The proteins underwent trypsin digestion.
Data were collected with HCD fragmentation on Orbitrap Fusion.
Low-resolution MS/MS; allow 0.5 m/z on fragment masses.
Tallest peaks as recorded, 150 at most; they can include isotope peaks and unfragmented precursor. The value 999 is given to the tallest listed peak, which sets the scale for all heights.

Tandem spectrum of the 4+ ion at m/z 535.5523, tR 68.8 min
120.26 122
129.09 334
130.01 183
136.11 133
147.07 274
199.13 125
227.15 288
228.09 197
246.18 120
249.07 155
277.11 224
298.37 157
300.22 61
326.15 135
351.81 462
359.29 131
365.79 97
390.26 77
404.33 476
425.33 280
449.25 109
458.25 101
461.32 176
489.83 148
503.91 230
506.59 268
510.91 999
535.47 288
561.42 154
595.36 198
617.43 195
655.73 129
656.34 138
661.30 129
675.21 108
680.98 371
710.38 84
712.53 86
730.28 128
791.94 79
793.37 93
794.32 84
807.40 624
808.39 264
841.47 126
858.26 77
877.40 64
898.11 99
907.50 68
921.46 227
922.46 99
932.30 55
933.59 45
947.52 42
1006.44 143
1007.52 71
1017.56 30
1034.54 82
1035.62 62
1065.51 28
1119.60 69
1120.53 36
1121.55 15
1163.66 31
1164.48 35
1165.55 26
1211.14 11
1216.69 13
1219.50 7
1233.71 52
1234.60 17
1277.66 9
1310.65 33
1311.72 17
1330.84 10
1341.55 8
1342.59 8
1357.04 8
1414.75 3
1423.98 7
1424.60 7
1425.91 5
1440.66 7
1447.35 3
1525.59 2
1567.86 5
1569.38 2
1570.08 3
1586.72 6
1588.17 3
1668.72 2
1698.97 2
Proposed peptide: VPEVKYIFELNPDHVLVK
Estimated confidence: 99%
Modified residues: none
Calculated mass: 2138.1776 Da
Intensity explained: 49%
Bonds covered: 16 of 17
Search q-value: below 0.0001
Observed mass: 2138.180 Da
Stretches of unproven order: P2-E3
Peak labels: 129.09 is y1-H2O | 136.11 is Y immonium | 147.07 is y1 | 246.18 is y2 | 277.11 is b5 2+ | 298.37 is y5 2+ | 326.15 is b3 | 359.29 is y3 | 404.33 is y7 2+ | 425.33 is b4 | 458.25 is y4 | 461.32 is y8 2+ | 561.42 is b14 3+ | 595.36 is y5 | 656.34 is y11 2+ | 680.98 is y17 3+ | 710.38 is y6 | 712.53 is y12 2+ | 807.40 is y7 | 808.39 is y7 isotope | 841.47 is b14 2+ | 858.26 is y14 2+ | 907.50 is y15 2+ | 921.46 is y8 | 922.46 is y8 isotope | 947.52 is b16 2+ | 1017.56 is y9-NH3 | 1034.54 is y9 | 1035.62 is y9 isotope | 1163.66 is y10 | 1310.65 is y11 | 1311.72 is y11 isotope